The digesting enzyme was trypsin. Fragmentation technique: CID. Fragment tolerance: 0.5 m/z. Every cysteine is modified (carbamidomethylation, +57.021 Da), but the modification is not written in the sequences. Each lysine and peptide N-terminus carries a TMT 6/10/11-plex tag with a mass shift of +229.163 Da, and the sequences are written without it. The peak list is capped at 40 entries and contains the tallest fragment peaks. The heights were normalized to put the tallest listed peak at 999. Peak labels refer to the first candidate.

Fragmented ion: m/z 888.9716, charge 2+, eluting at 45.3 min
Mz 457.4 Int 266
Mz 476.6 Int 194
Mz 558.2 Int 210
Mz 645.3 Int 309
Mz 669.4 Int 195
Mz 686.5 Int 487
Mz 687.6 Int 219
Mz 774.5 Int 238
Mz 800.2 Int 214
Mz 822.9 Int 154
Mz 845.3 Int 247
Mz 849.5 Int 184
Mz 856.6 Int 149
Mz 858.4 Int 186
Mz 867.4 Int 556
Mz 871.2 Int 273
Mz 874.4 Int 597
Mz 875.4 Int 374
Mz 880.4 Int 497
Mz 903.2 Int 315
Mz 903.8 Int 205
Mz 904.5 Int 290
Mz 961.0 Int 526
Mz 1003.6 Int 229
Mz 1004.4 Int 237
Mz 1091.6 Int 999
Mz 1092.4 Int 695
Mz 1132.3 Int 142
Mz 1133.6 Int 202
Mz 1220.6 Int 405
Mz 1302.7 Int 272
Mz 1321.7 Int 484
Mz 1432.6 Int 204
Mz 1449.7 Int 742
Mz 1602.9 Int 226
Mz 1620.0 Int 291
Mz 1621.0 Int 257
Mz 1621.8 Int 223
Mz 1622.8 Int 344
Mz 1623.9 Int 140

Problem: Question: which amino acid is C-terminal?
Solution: R (arginine).

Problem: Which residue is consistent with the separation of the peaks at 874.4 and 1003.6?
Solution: Gap: 129.2 | Match: glutamate (E) | Residue mass: 129.0

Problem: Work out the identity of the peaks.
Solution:
- 476.6: y(4)+
- 686.5: y(6)+ +PL
- 874.4: y(8)+ +GM
- 1003.6: y(9)+ +E
- 457.4: b(2)+ +VQ
- 558.2: b(3)+ +T
- 645.3: b(4)+ +S
- 774.5: b(5)+ +E
- 1091.6: b(8)+ +EGM
- 1602.9: b(13)+
- 669.4: y(6)-NH3+
- 856.6: y(8)-H2O+
- 1302.7: y(12)-H2O+
- 880.4: p-H2O++
- 687.6: y(6)+ isotope
- 875.4: y(8)+ isotope
- 1092.4: b(8)+ isotope

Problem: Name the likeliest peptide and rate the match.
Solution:
1. VQTSEEGMPLSTIR (confidence 99%)